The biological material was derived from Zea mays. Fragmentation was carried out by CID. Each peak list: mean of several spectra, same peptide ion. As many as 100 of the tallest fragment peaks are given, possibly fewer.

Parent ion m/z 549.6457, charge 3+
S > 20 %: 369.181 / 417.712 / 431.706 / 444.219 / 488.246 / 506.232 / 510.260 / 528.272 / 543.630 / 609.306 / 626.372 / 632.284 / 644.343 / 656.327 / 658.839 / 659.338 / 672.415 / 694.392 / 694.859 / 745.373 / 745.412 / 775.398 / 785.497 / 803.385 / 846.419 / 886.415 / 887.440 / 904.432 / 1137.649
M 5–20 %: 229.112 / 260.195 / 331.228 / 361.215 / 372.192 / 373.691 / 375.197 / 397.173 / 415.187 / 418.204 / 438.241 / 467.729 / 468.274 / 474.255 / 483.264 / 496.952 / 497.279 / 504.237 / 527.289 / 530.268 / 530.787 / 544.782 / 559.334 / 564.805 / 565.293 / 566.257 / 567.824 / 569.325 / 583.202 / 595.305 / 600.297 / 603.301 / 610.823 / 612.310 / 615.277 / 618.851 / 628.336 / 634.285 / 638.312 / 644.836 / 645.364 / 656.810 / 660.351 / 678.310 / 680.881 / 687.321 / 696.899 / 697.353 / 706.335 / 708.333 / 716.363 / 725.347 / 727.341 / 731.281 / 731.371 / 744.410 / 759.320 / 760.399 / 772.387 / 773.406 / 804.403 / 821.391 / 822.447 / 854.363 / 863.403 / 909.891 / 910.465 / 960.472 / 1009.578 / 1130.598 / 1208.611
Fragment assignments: 260.195 -> y2, 331.228 -> y3, 369.181 -> a4, 397.173 -> b4, 431.706 -> b8++, 488.246 -> b9++, 496.952 -> y13+++, 497.279 -> y13+++ 13C, 510.260 -> b5, 543.630 -> prec-H2O+++, 544.782 -> b10++, 559.334 -> y5, 569.325 -> y10++, 600.297 -> b11-H2O++, 609.306 -> b11++, 638.312 -> b6, 658.839 -> b12++, 659.338 -> b12++ 13C, 672.415 -> y6, 694.392 -> y12++, 697.353 -> a7, 708.333 -> b7-NH3, 725.347 -> b7, 785.497 -> y7, 1009.578 -> y9, 1137.649 -> y10
Likeliest peptide: SATHLQSHLLEVALK (confident)
Monoisotopic mass: 1645.9152 Da | Share of listed intensity explained: 37% | Backbone bonds with an ion: 12 of 14 | Order not shown by the fragments: S1-A2, L14-K15